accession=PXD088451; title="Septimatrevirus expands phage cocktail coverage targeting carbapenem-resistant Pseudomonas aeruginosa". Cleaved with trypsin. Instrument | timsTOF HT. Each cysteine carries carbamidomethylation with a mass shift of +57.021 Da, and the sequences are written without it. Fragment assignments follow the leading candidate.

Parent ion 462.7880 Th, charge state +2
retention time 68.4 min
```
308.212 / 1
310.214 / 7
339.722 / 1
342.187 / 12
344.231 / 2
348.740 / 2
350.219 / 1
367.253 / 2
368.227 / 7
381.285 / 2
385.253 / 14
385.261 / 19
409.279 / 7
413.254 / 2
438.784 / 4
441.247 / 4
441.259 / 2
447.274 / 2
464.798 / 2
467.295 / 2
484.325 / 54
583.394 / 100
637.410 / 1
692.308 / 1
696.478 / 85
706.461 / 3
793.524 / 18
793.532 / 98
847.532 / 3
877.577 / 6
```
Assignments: 310.21 [PLV internal] | 342.19 [b(3)] | 348.74 [y(6) 2+] | 368.23 [y(3)-NH3] | 385.25 [y(3)] | 409.28 [PLVV internal] | 441.25 [b(4)] | 467.30 [y(4)-NH3] | 484.33 [y(4)] | 583.39 [y(5)] | 696.48 [y(6)] | 793.53 [y(7)]
Candidate: MPLVVPIR
Confidence in the match: 99%
Matched intensity: 84%
Residues the ladder does not order: P6-R8